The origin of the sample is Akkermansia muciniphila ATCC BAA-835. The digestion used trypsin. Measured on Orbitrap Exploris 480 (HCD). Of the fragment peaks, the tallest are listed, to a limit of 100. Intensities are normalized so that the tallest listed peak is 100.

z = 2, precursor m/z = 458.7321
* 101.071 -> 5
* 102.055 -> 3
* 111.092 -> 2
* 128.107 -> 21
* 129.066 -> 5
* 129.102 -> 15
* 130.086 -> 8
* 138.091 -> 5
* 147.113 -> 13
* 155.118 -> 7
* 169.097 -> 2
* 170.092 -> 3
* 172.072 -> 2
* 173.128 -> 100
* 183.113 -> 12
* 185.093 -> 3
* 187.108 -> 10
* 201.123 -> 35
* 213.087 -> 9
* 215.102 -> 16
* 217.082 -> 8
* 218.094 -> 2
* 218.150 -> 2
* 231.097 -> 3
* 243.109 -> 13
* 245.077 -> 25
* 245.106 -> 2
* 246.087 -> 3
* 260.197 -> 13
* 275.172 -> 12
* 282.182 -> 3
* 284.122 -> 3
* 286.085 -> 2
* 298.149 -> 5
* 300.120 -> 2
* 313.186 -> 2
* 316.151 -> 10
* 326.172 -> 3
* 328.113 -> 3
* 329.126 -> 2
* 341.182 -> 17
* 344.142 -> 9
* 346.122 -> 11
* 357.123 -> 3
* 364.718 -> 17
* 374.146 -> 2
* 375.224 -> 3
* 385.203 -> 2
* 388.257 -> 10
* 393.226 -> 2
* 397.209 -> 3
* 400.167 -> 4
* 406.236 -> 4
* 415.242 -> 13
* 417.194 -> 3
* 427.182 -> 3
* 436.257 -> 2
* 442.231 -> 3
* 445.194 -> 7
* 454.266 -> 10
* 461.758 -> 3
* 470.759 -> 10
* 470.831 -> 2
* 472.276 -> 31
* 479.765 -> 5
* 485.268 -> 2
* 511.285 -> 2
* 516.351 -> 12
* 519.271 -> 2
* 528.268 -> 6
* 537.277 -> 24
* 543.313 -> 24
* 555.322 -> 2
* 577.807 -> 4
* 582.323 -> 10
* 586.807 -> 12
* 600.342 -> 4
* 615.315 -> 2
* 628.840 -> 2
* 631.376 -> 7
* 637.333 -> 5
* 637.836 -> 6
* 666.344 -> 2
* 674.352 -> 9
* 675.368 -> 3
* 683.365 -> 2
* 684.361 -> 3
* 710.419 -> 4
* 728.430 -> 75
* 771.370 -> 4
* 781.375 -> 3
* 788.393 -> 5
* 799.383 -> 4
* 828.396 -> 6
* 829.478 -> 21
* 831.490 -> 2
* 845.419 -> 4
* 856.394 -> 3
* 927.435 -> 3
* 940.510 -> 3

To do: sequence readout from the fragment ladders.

A neutral mass of 915.450 Da follows from the precursor at m/z 458.7321 with charge 2+.

y ions: C-terminus first, starting mass water plus a proton (19.018):
y1 147.113: +128.095 = K
y2 260.197: +113.084 = L/I
y3 375.224: +115.027 = D
y4 472.276: +97.052 = P
y5 543.313: +71.037 = A
y6 674.352: +131.039 = M
y7 788.393: +114.041 = N
y8 845.419: +57.026 = G
Delta (MH+ - last y): 71.04 = A

b ions in order from the N-terminus, measured from a proton (1.007):
b? 129.066: +128.059 = maybe Q, or A + G; order not shown
b? 243.109: +114.043 = N
b? 374.146: +131.037 = M

Assigned peptide AGNMAPDLK, theoretical mass 915.448 Da. The mass differences alone cannot distinguish L from I.

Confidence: near certain
Ion assignments: 101.07 a2 | 129.07 b2 | 129.10 y1-H2O | 130.09 y1-NH3 | 147.11 y1 | 243.11 b3 | 260.20 y2 | 357.12 b4-NH3 | 374.15 b4 | 375.22 y3 | 454.27 y4-H2O | 472.28 y4 | 543.31 y5 | 674.35 y6 | 771.37 y7-NH3 | 788.39 y7 | 828.40 y8-NH3 | 845.42 y8